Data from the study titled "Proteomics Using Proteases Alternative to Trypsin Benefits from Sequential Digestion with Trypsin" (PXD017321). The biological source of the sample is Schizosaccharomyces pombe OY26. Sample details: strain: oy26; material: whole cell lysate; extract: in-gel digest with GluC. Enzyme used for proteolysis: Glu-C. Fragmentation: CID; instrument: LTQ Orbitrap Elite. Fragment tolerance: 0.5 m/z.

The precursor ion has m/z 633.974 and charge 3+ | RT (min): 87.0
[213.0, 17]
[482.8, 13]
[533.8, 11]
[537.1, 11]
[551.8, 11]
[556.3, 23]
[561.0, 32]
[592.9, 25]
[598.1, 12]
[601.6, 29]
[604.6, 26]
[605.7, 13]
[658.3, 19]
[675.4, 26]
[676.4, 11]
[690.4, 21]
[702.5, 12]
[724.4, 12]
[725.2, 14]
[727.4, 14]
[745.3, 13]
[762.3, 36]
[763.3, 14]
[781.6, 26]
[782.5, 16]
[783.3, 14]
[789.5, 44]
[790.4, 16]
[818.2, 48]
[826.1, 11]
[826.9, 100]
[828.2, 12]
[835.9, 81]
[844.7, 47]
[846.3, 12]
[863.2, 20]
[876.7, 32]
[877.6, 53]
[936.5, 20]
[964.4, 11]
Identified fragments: 675.4 y6; 762.3 y7; 863.2 y8; 964.4 y9; 482.8 y9 2+; 556.3 y10 2+; 844.7 y15 2+; 213.0 b2; 690.4 b6; 789.5 b7; 936.5 b8; 727.4 b13 2+; 876.7 b16 2+; 658.3 y6-NH3; 745.3 y7-NH3; 604.6 b11-H2O 2+; 561.0 y5 or b10-H2O 2+; 676.4 y6 isotope; 763.3 y7 isotope; 790.4 b7 isotope
Possible peptides:
#1 IVDSFQVFTTSNNKGNE - confident, 99%
Chemical formula: C82H126N22O30
Calculated monoisotopic mass: 1898.9010 Da
Bonds covered: 9 of 16
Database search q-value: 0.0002
Protein match: SDO1-like protein C21C3.19 (SPBC21C3.19, Q9P7K6)
Observed mass: 1898.900 Da